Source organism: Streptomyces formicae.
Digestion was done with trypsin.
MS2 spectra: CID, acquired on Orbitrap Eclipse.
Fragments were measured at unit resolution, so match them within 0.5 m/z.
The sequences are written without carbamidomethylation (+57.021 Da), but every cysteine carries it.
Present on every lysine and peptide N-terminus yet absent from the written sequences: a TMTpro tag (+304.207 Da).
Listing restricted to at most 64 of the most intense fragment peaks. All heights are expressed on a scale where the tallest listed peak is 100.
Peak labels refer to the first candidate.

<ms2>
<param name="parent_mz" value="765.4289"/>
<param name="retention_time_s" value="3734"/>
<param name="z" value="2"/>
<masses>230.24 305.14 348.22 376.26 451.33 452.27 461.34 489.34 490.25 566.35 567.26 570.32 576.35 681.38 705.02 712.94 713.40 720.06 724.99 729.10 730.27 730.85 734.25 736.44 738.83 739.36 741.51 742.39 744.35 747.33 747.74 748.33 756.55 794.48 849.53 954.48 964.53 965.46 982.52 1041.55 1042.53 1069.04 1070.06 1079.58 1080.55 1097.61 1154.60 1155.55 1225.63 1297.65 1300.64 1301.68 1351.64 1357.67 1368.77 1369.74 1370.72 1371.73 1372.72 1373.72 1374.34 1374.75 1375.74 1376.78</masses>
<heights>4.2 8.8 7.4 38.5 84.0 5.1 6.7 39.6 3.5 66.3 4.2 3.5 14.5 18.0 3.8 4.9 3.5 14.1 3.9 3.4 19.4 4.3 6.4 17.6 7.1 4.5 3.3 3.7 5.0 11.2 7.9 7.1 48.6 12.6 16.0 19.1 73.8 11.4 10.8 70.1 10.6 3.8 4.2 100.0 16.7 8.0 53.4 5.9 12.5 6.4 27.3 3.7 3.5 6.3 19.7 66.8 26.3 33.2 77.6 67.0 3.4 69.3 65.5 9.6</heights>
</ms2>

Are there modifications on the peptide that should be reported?
Negative.

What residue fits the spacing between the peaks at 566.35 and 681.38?
For a gap of 115.03, the match is aspartate (D), with residue mass 115.03.

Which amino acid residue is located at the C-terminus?
Lysine, symbol K.

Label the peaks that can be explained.
348.22: a_1
376.26: b_1
451.33: y_1
452.27: y_1+i
461.34: a_2
489.34: b_2
490.25: b_2+i
566.35: y_2
567.26: y_2+i
576.35: b_3
681.38: y_3
736.44: b_4
756.55: parent-H2O²⁺
794.48: y_4
849.53: b_5
954.48: y_5
964.53: b_6
965.46: b_6+i
1041.55: y_6
1042.53: y_6+i
1079.58: b_7
1080.55: b_7+i
1154.60: y_7
1155.55: y_7+i

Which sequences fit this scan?
AISCLDDK (confidence 0.99)

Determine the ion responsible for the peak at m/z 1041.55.
The ion at m/z 1041.55 is y_6, corresponding to the last 6 residues (SCLDDK), charge 1+.

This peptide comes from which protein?
Peptidase S33 tripeptidyl aminopeptidase-like C-terminal domain-containing protein (KY5_5291c, A0A291QF19), residues 392 to 399.